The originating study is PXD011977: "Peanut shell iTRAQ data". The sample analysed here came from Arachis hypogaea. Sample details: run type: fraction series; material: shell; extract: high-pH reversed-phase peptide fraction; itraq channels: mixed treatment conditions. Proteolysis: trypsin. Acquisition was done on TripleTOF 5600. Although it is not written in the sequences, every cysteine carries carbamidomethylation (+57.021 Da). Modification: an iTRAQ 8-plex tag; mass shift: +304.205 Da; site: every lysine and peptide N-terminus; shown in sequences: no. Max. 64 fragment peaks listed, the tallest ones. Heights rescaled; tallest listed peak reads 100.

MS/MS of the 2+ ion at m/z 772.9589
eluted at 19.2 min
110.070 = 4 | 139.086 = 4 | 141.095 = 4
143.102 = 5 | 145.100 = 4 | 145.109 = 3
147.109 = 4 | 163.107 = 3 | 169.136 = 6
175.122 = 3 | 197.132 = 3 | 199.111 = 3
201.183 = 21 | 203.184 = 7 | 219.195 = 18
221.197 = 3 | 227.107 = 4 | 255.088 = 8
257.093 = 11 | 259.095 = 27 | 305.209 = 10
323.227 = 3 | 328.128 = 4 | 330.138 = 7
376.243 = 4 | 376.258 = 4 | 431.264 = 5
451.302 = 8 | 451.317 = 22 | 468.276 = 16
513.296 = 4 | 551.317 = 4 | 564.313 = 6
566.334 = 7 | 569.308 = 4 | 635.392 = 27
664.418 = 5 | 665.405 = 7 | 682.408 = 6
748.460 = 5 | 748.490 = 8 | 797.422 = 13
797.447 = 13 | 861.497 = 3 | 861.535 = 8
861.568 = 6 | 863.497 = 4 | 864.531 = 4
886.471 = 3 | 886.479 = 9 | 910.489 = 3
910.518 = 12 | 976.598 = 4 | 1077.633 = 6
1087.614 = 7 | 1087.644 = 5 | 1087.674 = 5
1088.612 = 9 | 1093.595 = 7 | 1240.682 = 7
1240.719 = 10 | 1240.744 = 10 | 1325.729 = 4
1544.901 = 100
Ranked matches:
1) YTIDLPSK, 99%
Formula: C57[13C]14H117N15[15N]2O20; Explained intensity: 22%; Bond coverage: 6 of 7; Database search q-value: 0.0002; Measured neutral mass: 1543.903 Da
Annotation:
451.317 → y1
635.392 → y3
748.490 → y4
863.497 → y5
976.598 → y6
1077.633 → y7
468.276 → b1
682.408 → b3
797.422 → b4
910.518 → b5
551.317 → b2-H2O